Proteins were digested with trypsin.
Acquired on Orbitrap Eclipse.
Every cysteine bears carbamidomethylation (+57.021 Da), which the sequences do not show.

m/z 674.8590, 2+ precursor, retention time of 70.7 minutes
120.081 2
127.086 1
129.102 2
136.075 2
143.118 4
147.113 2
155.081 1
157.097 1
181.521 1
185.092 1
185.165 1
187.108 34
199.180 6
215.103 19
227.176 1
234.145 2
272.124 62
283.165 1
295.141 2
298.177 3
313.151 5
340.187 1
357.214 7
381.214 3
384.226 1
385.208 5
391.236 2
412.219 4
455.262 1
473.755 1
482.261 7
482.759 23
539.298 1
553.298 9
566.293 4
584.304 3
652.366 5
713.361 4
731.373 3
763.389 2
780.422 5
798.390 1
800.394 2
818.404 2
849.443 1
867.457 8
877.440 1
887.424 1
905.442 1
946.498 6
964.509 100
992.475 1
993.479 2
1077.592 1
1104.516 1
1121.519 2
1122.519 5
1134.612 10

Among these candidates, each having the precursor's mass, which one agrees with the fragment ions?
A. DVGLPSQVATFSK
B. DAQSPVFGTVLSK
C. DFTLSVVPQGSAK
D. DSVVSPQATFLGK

Choice A (DVGLPSQVATFSK).

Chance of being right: 99%
Ions assigned:
120.08: Imm-F
129.10: y1-H2O
147.11: y1
157.10: internal-VG
185.09: internal-PS
187.11: a2
215.10: b2
234.15: y2
272.12: b3
295.14: internal-PSQ-H2O
298.18: internal-LPS
313.15: internal-PSQ
357.21: a4
381.21: y3
385.21: b4
412.22: internal-PSQV
473.76: y9-H2O²⁺
482.26: b5
482.76: y9²⁺
539.30: y10²⁺
553.30: y5
584.30: internal-PSQVAT
652.37: y6
780.42: y7
849.44: b9-H2O
867.46: b9
946.50: y9-H2O
964.51: y9
1077.59: y10
1134.61: y11